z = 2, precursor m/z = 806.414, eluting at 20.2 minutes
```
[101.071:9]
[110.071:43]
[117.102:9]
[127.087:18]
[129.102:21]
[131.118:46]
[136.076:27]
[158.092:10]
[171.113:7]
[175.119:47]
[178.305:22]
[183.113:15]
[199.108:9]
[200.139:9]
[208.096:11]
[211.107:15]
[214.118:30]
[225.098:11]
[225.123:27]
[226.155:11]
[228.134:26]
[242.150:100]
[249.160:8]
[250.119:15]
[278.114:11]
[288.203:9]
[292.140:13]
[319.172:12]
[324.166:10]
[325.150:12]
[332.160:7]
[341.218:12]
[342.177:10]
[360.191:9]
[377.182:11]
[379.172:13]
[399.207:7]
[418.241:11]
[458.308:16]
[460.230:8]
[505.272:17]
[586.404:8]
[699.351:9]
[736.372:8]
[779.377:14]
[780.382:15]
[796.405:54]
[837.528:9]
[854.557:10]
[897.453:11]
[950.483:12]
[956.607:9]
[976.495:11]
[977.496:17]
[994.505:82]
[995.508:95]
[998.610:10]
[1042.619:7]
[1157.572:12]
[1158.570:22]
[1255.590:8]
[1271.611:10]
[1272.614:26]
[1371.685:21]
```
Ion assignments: [(175.119, "y1 +R"), (319.172, "y3 +SG"), (418.241, "y4 +V"), (505.272, "y5 +S"), (699.351, "y7 +GH"), (796.405, "y8 +P"), (897.453, "y9 +T"), (994.505, "y10 +P"), (1157.572, "y11 +Y"), (1271.611, "y12 +N"), (242.150, "b2 +LQ"), (341.218, "b3 +V"), (158.092, "y1-NH3"), (779.377, "y8-NH3"), (976.495, "y10-H2O"), (225.123, "b2-NH3"), (171.113, "int(PT-CO)"), (199.108, "int(PT)"), (200.139, "int(QV-CO)"), (214.118, "int(VN)"), (225.098, "int(HS)"), (228.134, "int(QV)"), (250.119, "int(NY-CO)"), (278.114, "int(NY)"), (292.140, "int(PGH)"), (324.166, "int(HSV)"), (342.177, "int(QVN)"), (377.182, "int(VNY)"), (379.172, "int(PGHS)"), (101.071, "Imm-Q"), (110.071, "Imm-H"), (136.076, "Imm-Y"), (995.508, "y10 13C")]
Interpretation: LQVNYPTPGHSVSGR, probability 0.99
PTMs: none; Share of listed intensity explained: 65%; Bonds covered: 11 of 14; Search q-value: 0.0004; Protein's organism: Scylla paramamosain; Precursor neutral mass: 1610.813 Da

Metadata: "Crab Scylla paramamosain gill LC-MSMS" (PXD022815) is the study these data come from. Source species: Scylla paramamosain. enzyme=trypsin. Fragment spectra were generated by HCD and measured on Orbitrap Fusion Lumos.